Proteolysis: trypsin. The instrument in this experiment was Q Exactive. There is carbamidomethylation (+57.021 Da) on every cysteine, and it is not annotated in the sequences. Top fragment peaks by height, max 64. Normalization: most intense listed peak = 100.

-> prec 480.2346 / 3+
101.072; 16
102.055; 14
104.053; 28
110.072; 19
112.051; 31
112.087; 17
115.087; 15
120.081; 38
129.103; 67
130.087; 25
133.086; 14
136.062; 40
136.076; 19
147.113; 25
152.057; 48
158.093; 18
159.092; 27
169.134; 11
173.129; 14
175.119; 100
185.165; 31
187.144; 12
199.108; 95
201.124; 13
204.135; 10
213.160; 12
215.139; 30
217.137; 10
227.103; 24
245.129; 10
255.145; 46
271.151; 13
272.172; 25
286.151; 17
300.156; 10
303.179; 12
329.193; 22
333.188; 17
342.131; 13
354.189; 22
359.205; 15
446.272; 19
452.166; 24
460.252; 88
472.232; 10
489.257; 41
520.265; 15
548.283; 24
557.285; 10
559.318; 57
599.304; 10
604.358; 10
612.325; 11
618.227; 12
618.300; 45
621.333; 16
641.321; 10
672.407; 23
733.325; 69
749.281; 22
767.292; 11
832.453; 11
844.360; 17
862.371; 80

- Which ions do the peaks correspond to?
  [(175.12, "y1"), (460.25, "y4"), (862.37, "b7-H2O"), (559.32, "y5"), (255.15, "y2-NH3"), (104.05, "imm(M)"), (272.17, "y2"), (452.17, "b3"), (672.41, "y6"), (354.19, "b3-H3PO4"), (749.28, "b6-H2O"), (158.09, "y1-NH3"), (112.09, "imm(R-NH3)"), (359.21, "y3"), (271.15, "b2"), (767.29, "b6")]

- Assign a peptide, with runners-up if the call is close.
    NRT[Phospho]PSMLVTSPR (98%)

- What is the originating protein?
  FHF complex subunit HOOK-interacting protein C-terminal domain-containing protein (NCU08869, Q7S795), residues 826 to 837.

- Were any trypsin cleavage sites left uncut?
  The peptide has 1, after R2.

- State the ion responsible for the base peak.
  The ion y1 gives the peak at m/z 175.119; it corresponds to the last residue (R), charge 1+.